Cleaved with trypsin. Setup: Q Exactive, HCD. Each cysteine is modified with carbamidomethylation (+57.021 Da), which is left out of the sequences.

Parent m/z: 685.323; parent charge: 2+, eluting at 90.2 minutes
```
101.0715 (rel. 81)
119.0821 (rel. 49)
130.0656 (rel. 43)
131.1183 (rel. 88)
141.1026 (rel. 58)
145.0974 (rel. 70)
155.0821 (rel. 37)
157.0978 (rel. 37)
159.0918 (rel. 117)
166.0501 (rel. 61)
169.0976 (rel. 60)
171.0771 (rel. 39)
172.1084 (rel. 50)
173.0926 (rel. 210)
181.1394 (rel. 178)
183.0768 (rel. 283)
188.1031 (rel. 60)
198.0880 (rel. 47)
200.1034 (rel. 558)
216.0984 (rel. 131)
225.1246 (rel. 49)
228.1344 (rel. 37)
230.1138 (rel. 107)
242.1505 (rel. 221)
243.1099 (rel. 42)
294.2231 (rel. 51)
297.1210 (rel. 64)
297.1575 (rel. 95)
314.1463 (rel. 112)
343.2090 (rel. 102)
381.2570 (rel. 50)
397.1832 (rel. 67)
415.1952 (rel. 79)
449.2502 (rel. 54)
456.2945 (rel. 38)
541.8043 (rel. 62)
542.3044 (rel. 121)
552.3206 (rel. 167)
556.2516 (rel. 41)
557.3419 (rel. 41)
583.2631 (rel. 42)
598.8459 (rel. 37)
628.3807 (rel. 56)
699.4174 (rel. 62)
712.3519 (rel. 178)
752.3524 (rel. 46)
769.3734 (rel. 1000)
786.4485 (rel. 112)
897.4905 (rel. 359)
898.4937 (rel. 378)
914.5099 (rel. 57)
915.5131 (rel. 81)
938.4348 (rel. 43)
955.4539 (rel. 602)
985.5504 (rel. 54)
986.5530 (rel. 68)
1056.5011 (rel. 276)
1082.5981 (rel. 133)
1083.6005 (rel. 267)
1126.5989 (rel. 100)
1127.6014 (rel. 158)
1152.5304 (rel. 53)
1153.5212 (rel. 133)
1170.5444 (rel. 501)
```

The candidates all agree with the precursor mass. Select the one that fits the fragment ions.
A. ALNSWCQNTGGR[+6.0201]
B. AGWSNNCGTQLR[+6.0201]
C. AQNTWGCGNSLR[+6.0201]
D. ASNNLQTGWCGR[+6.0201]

Result: C, AQNTWGCGNSLR[+6.0201]. Matching the b and y ions to the spectrum gives 1 for A, 2 for B, 12 for C and 1 for D.

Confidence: 99%
Ion assignments: 101.0715 -> imm Q; 159.0918 -> imm W; 172.1084 -> a2; 181.1394 -> y1; 183.0768 -> b2-NH3; 188.1031 -> int. NT-CO; 198.0880 -> int. NT-H2O; 200.1034 -> b2; 216.0984 -> int. NT; 243.1099 -> int. QN; 294.2231 -> y2; 297.1210 -> b3-NH3; 314.1463 -> b3; 381.2570 -> y3; 397.1832 -> b4-H2O; 415.1952 -> b4; 552.3206 -> y5; 583.2631 -> b5-H2O; 712.3519 -> y6; 752.3524 -> y7-NH3; 769.3734 -> y7; 938.4348 -> y8-NH3; 955.4539 -> y8; 1056.5011 -> y9; 1152.5304 -> y10-H2O; 1153.5212 -> y10-NH3; 1170.5444 -> y10